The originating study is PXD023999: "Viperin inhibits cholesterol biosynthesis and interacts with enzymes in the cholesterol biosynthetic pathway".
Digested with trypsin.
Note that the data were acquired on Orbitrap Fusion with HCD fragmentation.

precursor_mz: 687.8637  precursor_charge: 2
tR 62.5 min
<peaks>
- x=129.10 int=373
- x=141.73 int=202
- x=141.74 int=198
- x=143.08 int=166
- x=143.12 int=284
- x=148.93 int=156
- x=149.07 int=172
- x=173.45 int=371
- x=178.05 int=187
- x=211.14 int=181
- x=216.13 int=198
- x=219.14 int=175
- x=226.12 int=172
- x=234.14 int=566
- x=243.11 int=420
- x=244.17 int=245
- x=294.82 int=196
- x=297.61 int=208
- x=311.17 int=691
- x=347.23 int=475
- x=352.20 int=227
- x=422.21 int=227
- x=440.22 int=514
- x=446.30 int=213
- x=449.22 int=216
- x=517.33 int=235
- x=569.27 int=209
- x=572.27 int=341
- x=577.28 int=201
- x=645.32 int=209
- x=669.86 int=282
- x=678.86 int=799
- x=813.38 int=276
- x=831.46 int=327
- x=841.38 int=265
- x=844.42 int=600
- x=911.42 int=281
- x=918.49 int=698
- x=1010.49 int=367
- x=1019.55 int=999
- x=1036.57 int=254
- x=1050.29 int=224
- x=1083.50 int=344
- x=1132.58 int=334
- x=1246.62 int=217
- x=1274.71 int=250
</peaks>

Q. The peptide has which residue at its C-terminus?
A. That is lysine (K).

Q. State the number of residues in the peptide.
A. Its length is 14 residues.

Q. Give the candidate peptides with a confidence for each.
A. QGGITSDQAAVISK - 99%

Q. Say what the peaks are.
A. 129.10 (y1-H2O), 143.08 (AA internal), 216.13 (y2-H2O), 234.14 (y2), 243.11 (b3), 347.23 (y3), 440.22 (b5-NH3), 446.30 (y4), 517.33 (y5), 678.86 (parent-H2O++), 831.46 (y8), 841.38 (b9-NH3), 911.42 (b10-H2O), 918.49 (y9), 1010.49 (b11-H2O), 1019.55 (y10)